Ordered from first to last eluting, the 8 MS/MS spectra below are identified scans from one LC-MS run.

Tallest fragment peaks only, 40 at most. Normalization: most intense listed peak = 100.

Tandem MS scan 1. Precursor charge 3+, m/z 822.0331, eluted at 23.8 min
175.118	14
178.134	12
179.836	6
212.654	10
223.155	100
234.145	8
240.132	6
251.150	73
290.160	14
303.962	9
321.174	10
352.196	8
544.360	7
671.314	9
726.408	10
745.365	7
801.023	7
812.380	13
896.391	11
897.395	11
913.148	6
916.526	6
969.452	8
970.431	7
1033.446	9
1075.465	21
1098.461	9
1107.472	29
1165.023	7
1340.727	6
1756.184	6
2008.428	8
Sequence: HITGFDSVDDESKHSGHM[Oxidation]FSSK
Conf.: 0.90
Peak labels: a2 at 223.155 | y2 at 234.145 | b2 at 251.150 | y3 at 321.174 | b3 at 352.196 | b6 at 671.314 | y7-64 at 745.365 | y8 at 896.391 | y16^2 at 897.395 | y9-64 at 969.452 | y9 at 1033.446 | y20-18^2 at 1098.461 | y20^2 at 1107.472

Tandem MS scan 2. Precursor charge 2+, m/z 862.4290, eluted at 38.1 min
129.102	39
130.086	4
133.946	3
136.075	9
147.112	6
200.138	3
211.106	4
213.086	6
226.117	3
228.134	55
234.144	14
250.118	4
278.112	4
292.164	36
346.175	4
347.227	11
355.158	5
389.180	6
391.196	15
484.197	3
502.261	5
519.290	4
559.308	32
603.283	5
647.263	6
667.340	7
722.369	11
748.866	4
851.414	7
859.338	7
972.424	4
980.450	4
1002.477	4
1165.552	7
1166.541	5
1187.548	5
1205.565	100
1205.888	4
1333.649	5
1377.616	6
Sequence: LNYKPQEEYPDLSK
Conf.: 0.99
Peak labels: y1-18 at 129.102 | y1-17 at 130.086 | immonium Y at 136.075 | y1 at 147.112 | a2 at 200.138 | b2-17 at 211.106 | int(PD) at 213.086 | int(PQ) at 226.117 | b2 at 228.134 | y2 at 234.144 | int(NY-28) at 250.118 | int(NY) at 278.112 | int(YK) at 292.164 | y3 at 347.227 | int(PQE) at 355.158 | b3 at 391.196 | b4-17 at 502.261 | b4 at 519.290 | y5 at 559.308 | y10^2 at 603.283 | int(PQEEY) at 647.263 | y11^2 at 667.340 | y6 at 722.369 | y12^2 at 748.866 | y7 at 851.414 | y8 at 980.450 | b8 at 1002.477 | b9 at 1165.552 | y10-18 at 1187.548 | y10 at 1205.565 | y11 at 1333.649 | b11 at 1377.616

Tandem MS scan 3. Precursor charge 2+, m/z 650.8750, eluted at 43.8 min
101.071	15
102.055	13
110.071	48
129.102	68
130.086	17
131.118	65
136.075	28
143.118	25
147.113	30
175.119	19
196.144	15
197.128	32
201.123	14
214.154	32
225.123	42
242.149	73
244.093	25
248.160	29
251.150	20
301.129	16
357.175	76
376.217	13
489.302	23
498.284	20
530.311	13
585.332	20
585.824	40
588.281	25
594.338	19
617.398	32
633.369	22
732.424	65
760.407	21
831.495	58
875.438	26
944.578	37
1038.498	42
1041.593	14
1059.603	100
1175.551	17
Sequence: LQDLVDKLQTK
Conf.: 0.99
Peak labels: immonium Q at 101.071 | y1-18 at 129.102 | y1-17 at 130.086 | y1 at 147.113 | a2 at 214.154 | b2-17 at 225.123 | b2 at 242.149 | int(QD) at 244.093 | y2 at 248.160 | b3 at 357.175 | y3 at 376.217 | y4 at 489.302 | y9^2 at 530.311 | y10-18^2 at 585.332 | y10-17^2 at 585.824 | y10^2 at 594.338 | y5 at 617.398 | y6 at 732.424 | y7 at 831.495 | y8 at 944.578 | y9-18 at 1041.593 | y9 at 1059.603
Another precursor seems to contribute: QLSDAVYHYDYVHSVR (3+, m/z 651.31): y1 at 175.119 | y6 at 760.407 | y7 at 875.438 | y8 at 1038.498 | y9 at 1175.551

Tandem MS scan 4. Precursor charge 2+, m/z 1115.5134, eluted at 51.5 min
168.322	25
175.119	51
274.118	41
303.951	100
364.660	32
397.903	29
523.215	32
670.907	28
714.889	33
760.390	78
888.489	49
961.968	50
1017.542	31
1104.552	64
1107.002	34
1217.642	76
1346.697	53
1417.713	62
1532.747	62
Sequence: FC[Carbamidomethyl]GWFDAELSEKGAEEAKR
Conf.: 0.99
Peak labels: y1 at 175.119 | y7 at 760.390 | y8 at 888.489 | y17^2 at 961.968 | y9 at 1017.542 | y10 at 1104.552 | parent-17^2 at 1107.002 | y11 at 1217.642 | y12 at 1346.697 | y13 at 1417.713 | y14 at 1532.747

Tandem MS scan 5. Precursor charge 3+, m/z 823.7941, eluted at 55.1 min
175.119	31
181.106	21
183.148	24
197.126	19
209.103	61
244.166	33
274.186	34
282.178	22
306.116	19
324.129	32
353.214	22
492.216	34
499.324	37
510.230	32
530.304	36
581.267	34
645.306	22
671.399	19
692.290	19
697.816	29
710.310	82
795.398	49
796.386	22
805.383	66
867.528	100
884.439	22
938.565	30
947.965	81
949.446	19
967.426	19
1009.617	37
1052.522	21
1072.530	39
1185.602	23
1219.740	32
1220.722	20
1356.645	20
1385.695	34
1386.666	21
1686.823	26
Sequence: TM[Oxidation]KAPPIEPAPTPIAAPVTAPVVGK
Conf.: 0.90
Peak labels: y5 at 499.324 | y7 at 671.399 | y9 at 867.528 | y10 at 938.565 | y11 at 1009.617 | y13 at 1219.740

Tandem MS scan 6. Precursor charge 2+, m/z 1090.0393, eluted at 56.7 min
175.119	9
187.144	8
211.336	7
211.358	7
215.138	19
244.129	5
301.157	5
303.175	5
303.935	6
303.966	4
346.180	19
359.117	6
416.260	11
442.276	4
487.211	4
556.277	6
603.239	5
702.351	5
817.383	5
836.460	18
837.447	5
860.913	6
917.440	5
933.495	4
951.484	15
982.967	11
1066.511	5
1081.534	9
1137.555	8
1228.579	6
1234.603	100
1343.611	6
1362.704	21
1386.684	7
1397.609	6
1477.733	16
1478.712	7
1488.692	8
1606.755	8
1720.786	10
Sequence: TLMLNEDKPADDYSAVLQR
Conf.: 0.99
Peak labels: y1 at 175.119 | a2 at 187.144 | b2 at 215.138 | int(DK) at 244.129 | y2 at 303.175 | b3 at 346.180 | int(NED) at 359.117 | y3 at 416.260 | int(NEDK) at 487.211 | b5-17 at 556.277 | b6 at 702.351 | b7 at 817.383 | y7 at 836.460 | y15^2 at 860.913 | y16^2 at 917.440 | y8-18 at 933.495 | y8 at 951.484 | y17^2 at 982.967 | y9 at 1066.511 | parent-17^2 at 1081.534 | y10 at 1137.555 | b11 at 1228.579 | y11 at 1234.603 | b12 at 1343.611 | y12 at 1362.704 | y13 at 1477.733 | b13-18 at 1488.692 | y14 at 1606.755 | y15 at 1720.786

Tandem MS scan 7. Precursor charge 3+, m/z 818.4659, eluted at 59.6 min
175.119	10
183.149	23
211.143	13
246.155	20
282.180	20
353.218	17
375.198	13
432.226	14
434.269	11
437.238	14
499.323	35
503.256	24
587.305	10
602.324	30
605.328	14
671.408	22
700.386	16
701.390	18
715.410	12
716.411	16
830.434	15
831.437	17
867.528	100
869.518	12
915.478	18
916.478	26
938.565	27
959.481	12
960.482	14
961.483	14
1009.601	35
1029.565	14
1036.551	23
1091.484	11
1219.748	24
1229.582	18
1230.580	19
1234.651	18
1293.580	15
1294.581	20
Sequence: TMKAPPIEPAPTPIAAPVTAPVVGK
Conf.: 0.90
Peak labels: int(PIA) at 282.180 | int(PIAA) at 353.218 | b4 at 432.226 | y9^2 at 434.269 | int(PPIE) at 437.238 | y5 at 499.323 | int(PPIEPA) at 605.328 | y7 at 671.408 | y9 at 867.528 | y10 at 938.565 | y11 at 1009.601 | b10 at 1036.551 | y13 at 1219.748 | b12 at 1234.651

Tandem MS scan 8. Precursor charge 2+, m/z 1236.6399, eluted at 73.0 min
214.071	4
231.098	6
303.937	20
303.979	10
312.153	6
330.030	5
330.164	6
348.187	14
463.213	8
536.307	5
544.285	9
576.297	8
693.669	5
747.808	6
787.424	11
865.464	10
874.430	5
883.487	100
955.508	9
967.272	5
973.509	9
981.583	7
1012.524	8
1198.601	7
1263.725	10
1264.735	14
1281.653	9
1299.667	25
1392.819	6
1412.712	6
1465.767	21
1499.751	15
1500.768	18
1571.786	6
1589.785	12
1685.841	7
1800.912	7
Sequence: VTEITKDSVSITWEPPLLDGGSK
Conf.: 0.90
Peak labels: int(TE) at 231.098 | b3-18 at 312.153 | b3 at 330.164 | y4 at 348.187 | y5 at 463.213 | int(PPLLD) at 536.307 | y6 at 576.297 | b7 at 787.424 | y9-18 at 865.464 | y9 at 883.487 | b9-18 at 955.508 | b9 at 973.509 | y10 at 1012.524 | y11 at 1198.601 | y12-18 at 1281.653 | y12 at 1299.667 | y14 at 1499.751 | b14-18 at 1571.786 | b14 at 1589.785 | y16 at 1685.841 | y17 at 1800.912

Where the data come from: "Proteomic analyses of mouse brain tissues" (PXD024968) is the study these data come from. The sample derives from Mus musculus. Digest: trypsin. Acquisition details: instrument Q Exactive HF, fragmentation HCD.